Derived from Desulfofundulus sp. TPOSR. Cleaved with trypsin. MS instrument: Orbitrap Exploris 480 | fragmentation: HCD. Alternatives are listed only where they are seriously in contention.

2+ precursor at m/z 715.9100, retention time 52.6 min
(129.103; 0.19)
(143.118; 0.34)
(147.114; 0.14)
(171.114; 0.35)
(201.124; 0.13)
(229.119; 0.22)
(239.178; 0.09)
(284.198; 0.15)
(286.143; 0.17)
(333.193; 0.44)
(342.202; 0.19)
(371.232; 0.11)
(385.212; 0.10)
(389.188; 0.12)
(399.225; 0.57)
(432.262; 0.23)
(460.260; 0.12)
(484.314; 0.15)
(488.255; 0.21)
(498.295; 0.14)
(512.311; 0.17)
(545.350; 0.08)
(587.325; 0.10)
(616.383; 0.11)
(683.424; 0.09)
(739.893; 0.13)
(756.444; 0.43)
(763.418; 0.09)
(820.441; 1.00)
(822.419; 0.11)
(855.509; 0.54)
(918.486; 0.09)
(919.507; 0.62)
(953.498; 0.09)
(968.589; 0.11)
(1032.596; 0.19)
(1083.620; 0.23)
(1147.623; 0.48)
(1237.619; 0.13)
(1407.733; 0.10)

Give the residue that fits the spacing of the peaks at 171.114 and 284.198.
With a residue mass of 113.084, leucine or isoleucine (L/I) matches the gap of 113.084.

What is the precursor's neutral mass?
Subtract 1.00728 from the m/z and multiply the result by 2: 1429.805 Da.

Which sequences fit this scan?
1) GLIDLVGM[+15.9949]ALVWK - 99%

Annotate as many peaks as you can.
129.103 -> y1-H2O; 143.118 -> a2; 147.114 -> y1; 171.114 -> b2; 229.119 -> internal ID; 284.198 -> b3; 333.193 -> y2; 342.202 -> internal LID; 371.232 -> a4; 385.212 -> internal DLVG; 389.188 -> internal GM[+15.9949]AL; 399.225 -> b4; 432.262 -> y3; 460.260 -> y8++; 484.314 -> a5; 512.311 -> b5; 545.350 -> y4; 616.383 -> y5; 756.444 -> y7-CH4SO; 763.418 -> y6; 820.441 -> y7; 919.507 -> y8; 1032.596 -> y9; 1083.620 -> y10-CH4SO; 1147.623 -> y10
Probable second peptide in the scan: SLRQVVTAVADGAIAAVSAEKYLEQNR, charge 4, m/z 715.64; its peaks: 201.124 -> b2; 683.424 -> b6; 822.419 -> y6; 855.509 -> b8; 1237.619 -> y10; 1407.733 -> y12